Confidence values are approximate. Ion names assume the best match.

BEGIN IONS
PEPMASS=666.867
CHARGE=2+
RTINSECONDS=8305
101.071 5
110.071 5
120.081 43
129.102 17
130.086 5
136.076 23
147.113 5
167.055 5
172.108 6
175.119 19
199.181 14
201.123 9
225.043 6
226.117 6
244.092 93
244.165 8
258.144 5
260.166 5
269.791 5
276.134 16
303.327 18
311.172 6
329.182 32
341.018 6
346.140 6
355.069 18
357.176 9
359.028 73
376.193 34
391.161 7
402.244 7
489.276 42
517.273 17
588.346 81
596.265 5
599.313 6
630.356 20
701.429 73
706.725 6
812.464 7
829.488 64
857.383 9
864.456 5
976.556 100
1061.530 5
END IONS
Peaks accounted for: 101.071 -> a2, 120.081 -> imm F, 175.119 -> y1, 201.123 -> internal LS, 244.092 -> b3, 276.134 -> internal FQ, 329.182 -> a4, 357.176 -> b4, 376.193 -> y3, 489.276 -> y4, 588.346 -> y5, 701.429 -> y6, 812.464 -> y7-NH3, 829.488 -> y7, 976.556 -> y8
Rank 1: AGDIFQIVLSNR, probability 0.99
PTMs: none; Calculated monoisotopic mass: 1331.7197 Da; Protein: Anthranilate synthase component 1 (NAMH_0901, B9L9J6); Location: 217-228

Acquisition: The sample material stems from Nautilia sp. PV-1. Sample conditions: strain: PV-1; material: cells; genome: NZ_CP026530. Proteins were proteolysed with trypsin. MS used: Q Exactive HF.